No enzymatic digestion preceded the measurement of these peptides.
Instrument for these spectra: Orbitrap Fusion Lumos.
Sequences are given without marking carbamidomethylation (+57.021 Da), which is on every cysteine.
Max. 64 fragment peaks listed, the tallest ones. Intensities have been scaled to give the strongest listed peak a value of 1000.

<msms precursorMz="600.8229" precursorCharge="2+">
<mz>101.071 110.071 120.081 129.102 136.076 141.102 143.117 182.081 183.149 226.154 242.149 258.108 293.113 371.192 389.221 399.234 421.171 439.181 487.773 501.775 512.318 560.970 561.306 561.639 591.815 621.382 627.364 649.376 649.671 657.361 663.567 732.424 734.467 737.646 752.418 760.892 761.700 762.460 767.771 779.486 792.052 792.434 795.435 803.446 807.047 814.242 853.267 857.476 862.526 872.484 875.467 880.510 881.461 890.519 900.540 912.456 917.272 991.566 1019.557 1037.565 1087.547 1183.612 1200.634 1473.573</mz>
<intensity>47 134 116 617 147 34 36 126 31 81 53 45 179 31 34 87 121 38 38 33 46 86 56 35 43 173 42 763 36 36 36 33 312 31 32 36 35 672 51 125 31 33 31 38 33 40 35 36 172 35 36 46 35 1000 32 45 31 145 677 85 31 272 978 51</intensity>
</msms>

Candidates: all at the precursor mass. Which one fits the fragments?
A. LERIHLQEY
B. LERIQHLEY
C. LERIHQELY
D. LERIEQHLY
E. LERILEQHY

LERIHLQEY (A). For the b and y ions, the match counts are 9 for A, 7 for B, 7 for C, 5 for D and 5 for E.

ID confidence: very strong
Fragment matches:
101.071 → Q immonium
110.071 → H immonium
136.076 → Y immonium
182.081 → y1+
242.149 → LQ internal
258.108 → QE internal
293.113 → y2-H2O+
371.192 → LQE internal
399.234 → b3+
421.171 → y3-H2O+
439.181 → y3+
501.775 → b8-NH3++
512.318 → b4+
591.815 → p-H2O++
621.382 → a5+
649.376 → b5+
734.467 → a6+
762.460 → b6+
862.526 → a7+
890.519 → b7+
991.566 → a8+
1019.557 → b8+
1087.547 → y8+
1200.634 → p+